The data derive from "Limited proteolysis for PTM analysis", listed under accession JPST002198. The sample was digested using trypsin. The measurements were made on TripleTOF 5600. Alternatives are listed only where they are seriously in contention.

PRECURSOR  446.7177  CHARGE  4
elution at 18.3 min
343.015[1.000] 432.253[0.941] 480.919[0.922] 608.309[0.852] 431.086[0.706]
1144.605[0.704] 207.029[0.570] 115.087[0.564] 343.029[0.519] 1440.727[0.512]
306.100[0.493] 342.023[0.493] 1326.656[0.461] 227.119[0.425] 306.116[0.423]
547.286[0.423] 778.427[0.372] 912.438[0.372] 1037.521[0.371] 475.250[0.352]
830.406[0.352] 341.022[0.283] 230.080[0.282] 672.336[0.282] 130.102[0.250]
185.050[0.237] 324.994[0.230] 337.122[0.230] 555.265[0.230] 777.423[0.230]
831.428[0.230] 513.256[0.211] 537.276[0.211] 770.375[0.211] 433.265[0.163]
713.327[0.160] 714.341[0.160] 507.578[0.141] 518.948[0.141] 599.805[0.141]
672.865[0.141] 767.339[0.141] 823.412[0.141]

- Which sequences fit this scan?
  NDNPQAASRPWDKER
Conf.: confident
Other possibilities: -

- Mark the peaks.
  [(432.253, "y3 +KER"), (547.286, "y4 +D"), (830.406, "y6 +PW"), (537.276, "y8 2+ +SR"), (1144.605, "y9 +A"), (608.309, "y10 2+ +A"), (672.336, "y11 2+ +Q"), (1440.727, "y12 +P"), (480.919, "y12 3+"), (230.080, "b2 +ND"), (599.805, "y10-NH3 2+"), (1326.656, "y11-NH3"), (555.265, "int(RPWD)")]

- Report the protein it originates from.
  3-oxoacyl-[acyl-carrier-protein] synthase 2 (fabF, P0AAI7, Escherichia coli), residues 213 to 227.